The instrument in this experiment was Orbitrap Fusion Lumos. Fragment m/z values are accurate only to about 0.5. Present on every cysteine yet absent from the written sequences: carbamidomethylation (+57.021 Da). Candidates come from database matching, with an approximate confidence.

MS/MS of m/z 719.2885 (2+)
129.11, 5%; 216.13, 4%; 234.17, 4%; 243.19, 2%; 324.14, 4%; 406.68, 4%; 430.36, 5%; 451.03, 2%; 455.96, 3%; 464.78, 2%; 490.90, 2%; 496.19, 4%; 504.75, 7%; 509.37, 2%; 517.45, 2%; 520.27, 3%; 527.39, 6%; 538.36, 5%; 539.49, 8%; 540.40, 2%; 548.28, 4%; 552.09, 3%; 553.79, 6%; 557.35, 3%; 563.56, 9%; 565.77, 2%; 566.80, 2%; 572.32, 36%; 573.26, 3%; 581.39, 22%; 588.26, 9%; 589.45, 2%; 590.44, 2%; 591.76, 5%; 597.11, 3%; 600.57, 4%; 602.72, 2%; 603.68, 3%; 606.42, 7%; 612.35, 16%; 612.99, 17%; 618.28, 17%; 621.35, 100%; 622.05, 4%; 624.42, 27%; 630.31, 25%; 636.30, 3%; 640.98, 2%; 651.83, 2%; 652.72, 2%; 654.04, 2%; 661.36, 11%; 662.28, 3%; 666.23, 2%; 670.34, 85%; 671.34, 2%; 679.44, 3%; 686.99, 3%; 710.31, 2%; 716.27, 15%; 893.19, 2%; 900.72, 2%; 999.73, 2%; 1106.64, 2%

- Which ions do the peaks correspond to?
  234.17 is y2 +SK, 430.36 is y4 +PV, 527.39 is y5 +P, 624.42 is y6 +P, 324.14 is b2 +S(ph)R, 129.11 is y1-H2O, 216.13 is y2-H2O, 509.37 is y5-H2O, 606.42 is y6-H2O, 630.31 is b4-NH3, 716.27 is b5-H3PO4, 1106.64 is b9-H3PO4, 670.34 is parent-H3PO4++

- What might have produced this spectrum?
  S(ph)RS(ph)RS(ph)PPPVSK
Match confidence: 99%

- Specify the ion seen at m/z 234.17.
  m/z 234.17, ion y2, the last 2 residues (SK), charge 1+.

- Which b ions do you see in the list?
  b2.

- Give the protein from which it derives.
  Serine/arginine-rich splicing factor 2 (SRSF2, Q01130), residues 187 to 197.